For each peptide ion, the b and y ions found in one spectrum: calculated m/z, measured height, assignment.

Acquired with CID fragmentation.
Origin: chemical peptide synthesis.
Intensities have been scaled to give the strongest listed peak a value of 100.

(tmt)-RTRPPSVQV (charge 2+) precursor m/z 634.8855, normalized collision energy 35
246.145(1) [y_2]  345.213(3) [y_3]  386.271(10) [b_1]  419.266(1) [b_5++]
432.245(1) [y_4]  462.782(6) [b_6++]  487.319(4) [b_2]  512.317(15) [b_7++]
529.298(3) [y_5]  576.346(100) [b_8++]  643.420(13) [b_3]  782.452(6) [y_7]
883.500(25) [y_8]  1023.626(1) [b_7]

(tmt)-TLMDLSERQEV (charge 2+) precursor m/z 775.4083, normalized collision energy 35
331.218(7) [b_1]  444.302(11) [b_2]  531.289(18) [y_4]  553.761(2) [y_9++]
575.342(8) [b_3]  588.318(14) [b_8++]  610.303(2) [y_10++]  652.348(14) [b_9++]
660.331(3) [y_5]  690.369(100) [b_4]  716.869(55) [b_10++]  747.363(11) [y_6]
803.453(14) [b_5]  860.447(86) [y_7]  890.485(10) [b_6]  975.474(11) [y_8]
1019.528(18) [b_7]  1106.515(11) [y_9]  1175.629(2) [b_8]  1219.599(11) [y_10]

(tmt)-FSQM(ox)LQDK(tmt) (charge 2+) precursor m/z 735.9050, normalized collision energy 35
376.276(100) [y_1]  377.239(17) [b_1]  1094.571(17) [y_7]  1095.534(83) [b_7]

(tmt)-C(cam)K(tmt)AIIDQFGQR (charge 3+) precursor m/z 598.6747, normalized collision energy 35
175.119(2) [y_1]  360.199(4) [y_3]  374.233(6) [b_2++]  375.680(1) [y_6++]
390.201(3) [b_1]  409.752(13) [b_3++]  432.222(4) [y_7++]  466.294(21) [b_4++]
488.764(2) [y_8++]  507.267(6) [y_4]  522.836(15) [b_5++]  524.283(2) [y_9++]
580.349(100) [b_6++]  635.326(27) [y_5]  644.378(21) [b_7++]  702.912(8) [y_10++]
717.913(6) [b_8++]  746.423(10) [b_9++]  747.459(3) [b_2]  750.353(5) [y_6]
810.453(17) [b_10++]  818.496(28) [b_3]  863.437(9) [y_7]  931.580(1) [b_4]
976.521(2) [y_8]  1047.558(2) [y_9]

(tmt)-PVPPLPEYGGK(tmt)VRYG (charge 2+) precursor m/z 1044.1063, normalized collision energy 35
327.223(1) [b_1]  426.291(57) [b_2]  523.344(1) [b_3]  564.822(1) [y_8++]
677.869(7) [y_10++]  733.481(11) [b_5]  734.411(7) [y_11++]  782.938(4) [y_12++]
797.474(3) [b_11++]  830.534(1) [b_6]  831.464(100) [y_13++]  847.008(1) [b_12++]
851.530(1) [y_5]  908.552(1) [y_6]  925.059(4) [b_13++]  959.576(11) [b_7]
965.573(12) [y_7]  1006.590(7) [b_14++]  1128.636(18) [y_8]  1257.679(1) [y_9]
1354.732(34) [y_10]  1467.816(3) [y_11]  1564.869(9) [y_12]  1661.921(93) [y_13]
1760.990(3) [y_14]

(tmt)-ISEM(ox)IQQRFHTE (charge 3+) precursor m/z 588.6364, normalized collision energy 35
249.108(15) [y_2]  343.254(4) [b_1]  386.167(4) [y_3]  533.235(12) [y_4]
559.329(15) [b_3]  616.337(19) [b_8++]  689.871(50) [b_9++]  706.364(19) [b_4]
758.401(100) [b_10++]  817.395(8) [y_6]  819.448(8) [b_5]  945.454(4) [y_7]

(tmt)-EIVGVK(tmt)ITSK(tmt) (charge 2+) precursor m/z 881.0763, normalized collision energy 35
359.213(48) [b_1]  376.276(15) [y_1]  463.308(17) [y_2]  472.297(59) [b_2]
517.852(9) [y_5++]  542.860(8) [b_6++]  564.355(37) [y_3]  567.387(6) [y_6++]
571.365(53) [b_3]  595.897(31) [y_7++]  599.402(7) [b_7++]  628.387(34) [b_4]
645.431(28) [y_8++]  649.926(11) [b_8++]  677.440(38) [y_4]  693.442(6) [b_9++]
701.974(88) [y_9++]  727.455(30) [b_5]  1034.697(60) [y_5]  1084.713(39) [b_6]
1133.766(17) [y_6]  1190.787(100) [y_7]  1197.797(27) [b_7]  1289.856(47) [y_8]
1298.845(16) [b_8]  1385.877(10) [b_9]  1402.940(22) [y_9]

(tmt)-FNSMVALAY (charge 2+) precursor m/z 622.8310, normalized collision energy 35
253.118(43) [y_2]  437.239(14) [y_4]  808.422(29) [b_5]  879.460(100) [b_6]
992.544(100) [b_7]

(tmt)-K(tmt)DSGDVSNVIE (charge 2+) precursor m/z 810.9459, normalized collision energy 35
481.271(31) [b_5++]  530.806(6) [b_6++]  574.322(6) [b_7++]  587.428(2) [b_1]
631.343(100) [b_8++]  660.356(1) [y_6]  680.877(83) [b_9++]  702.455(11) [b_2]
737.419(67) [b_10++]  919.437(1) [y_9]  961.535(9) [b_5]  1060.604(4) [b_6]
1147.636(2) [b_7]  1261.679(2) [b_8]  1360.747(3) [b_9]

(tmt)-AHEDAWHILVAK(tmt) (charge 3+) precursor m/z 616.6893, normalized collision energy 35
301.207(2) [b_1]  341.672(1) [b_4++]  376.276(28) [y_1]  377.190(8) [b_5++]
386.778(1) [y_5++]  447.313(27) [y_2]  455.308(9) [y_6++]  538.759(57) [b_7++]
546.381(24) [y_3]  548.347(3) [y_7++]  567.309(6) [b_3]  583.866(28) [y_8++]
595.301(100) [b_8++]  641.379(2) [y_9++]  651.843(29) [b_9++]  659.465(38) [y_4]
682.336(11) [b_4]  701.377(33) [b_10++]  736.896(12) [b_11++]  753.373(3) [b_5]
772.549(12) [y_5]  774.430(12) [y_11++]  939.452(8) [b_6]  1076.511(7) [b_7]